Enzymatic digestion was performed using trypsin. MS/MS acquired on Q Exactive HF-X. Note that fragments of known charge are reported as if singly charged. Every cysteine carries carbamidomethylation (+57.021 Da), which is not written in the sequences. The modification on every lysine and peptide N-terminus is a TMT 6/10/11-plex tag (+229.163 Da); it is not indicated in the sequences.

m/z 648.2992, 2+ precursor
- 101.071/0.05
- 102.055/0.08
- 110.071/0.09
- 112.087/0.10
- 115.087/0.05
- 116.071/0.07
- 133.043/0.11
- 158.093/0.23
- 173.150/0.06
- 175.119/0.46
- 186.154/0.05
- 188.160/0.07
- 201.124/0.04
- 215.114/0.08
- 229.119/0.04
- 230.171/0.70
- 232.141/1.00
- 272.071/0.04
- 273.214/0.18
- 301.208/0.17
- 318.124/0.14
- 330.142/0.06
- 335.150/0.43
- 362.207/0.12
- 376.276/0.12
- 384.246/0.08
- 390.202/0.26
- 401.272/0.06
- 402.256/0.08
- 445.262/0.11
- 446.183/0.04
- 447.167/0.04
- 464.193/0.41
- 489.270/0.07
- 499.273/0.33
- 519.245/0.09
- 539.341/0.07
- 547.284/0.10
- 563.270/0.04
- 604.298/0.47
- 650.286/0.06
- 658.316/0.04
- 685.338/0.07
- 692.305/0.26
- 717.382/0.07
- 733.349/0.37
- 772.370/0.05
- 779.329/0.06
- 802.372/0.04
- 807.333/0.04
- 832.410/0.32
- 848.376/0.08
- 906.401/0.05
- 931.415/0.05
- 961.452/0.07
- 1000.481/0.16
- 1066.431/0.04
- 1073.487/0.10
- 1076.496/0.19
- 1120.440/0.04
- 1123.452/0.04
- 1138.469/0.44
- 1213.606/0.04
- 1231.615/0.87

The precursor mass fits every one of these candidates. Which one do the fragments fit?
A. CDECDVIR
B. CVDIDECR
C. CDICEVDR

Option B, CVDIDECR. b and y ions matched: 3 for A, 12 for B and 3 for C.

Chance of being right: 99%
Ion assignments:
102.055  imm. E
112.087  imm. R-NH3
133.043  imm. C(cam)
158.093  y1-NH3
175.119  y1
230.171  whole tag
318.124  y2-NH3
335.150  y2
362.207  a1
390.202  b1
446.183  y3-H2O
447.167  y3-NH3
464.193  y3
489.270  b2
604.298  b3
692.305  y5
717.382  b4
807.333  y6
832.410  b5
906.401  y7
961.452  b6